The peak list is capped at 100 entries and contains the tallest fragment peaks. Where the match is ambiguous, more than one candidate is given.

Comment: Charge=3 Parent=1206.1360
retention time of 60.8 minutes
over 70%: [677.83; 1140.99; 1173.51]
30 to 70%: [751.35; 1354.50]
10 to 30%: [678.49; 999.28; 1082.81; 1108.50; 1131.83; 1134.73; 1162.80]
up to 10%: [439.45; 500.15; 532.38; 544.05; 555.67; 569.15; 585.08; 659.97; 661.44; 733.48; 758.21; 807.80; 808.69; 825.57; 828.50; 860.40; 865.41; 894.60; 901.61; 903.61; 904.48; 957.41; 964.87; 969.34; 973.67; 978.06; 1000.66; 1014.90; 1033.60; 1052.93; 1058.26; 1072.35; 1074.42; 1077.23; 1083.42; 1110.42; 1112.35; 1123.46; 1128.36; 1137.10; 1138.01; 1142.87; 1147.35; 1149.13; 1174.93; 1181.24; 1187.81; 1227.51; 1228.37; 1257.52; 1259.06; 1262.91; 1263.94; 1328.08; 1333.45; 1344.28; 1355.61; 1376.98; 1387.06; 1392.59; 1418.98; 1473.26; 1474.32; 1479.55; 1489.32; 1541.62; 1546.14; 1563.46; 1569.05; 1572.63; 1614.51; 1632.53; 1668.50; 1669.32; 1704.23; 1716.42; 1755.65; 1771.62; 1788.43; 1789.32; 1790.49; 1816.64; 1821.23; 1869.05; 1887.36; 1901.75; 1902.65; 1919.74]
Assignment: GKGNVET[+79.9663]S[+79.9663]S[+79.9663]EDEDDLADLFPEEPGFEHAWR
Probability correct: 0.90
Mods: phosphorylation on T7, phosphorylation on S8 and phosphorylation on S9
Elemental formula: C146H213N38O64P3
Calculated mass: 3615.3794 Da
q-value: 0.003
Taxon: Mus musculus
Residues whose order the peaks leave open: G1-E6, T7-S9, E10-D11, L15-A16, P20-E21, P23-R30
Peak assignments:
500.15  y8^2+
585.08  b6
677.83  y11^2+
751.35  y12^2+
807.80  y13^2+
865.41  y14^2+
957.41  y16^2+
999.28  y8
1014.90  y17^2+
1058.26  b18^2+
1082.81  b19-H3PO4^2+
1110.42  y9-H2O
1128.36  y9
1131.83  b19^2+
1137.10  y19^2+
1173.51  parent-H3PO4^3+
1259.06  y21^2+
1344.28  b11
1354.50  y11
1355.61  y11 iso1
1376.98  y23-H3PO4^2+
1473.26  b12
1614.51  y13

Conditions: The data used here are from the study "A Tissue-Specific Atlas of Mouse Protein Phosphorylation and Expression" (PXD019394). The sample originates from Mus musculus. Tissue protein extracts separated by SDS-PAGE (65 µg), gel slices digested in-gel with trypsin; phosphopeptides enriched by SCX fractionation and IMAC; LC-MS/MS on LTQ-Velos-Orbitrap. The sample: run type: fraction series; material: testis; extract: phosphopeptides, SCX-IMAC enrichment; fraction: 11. The protein sample was treated with trypsin for digestion. Fragment ions were generated by CID. Fragment masses are of low resolution, good to about 0.5 m/z.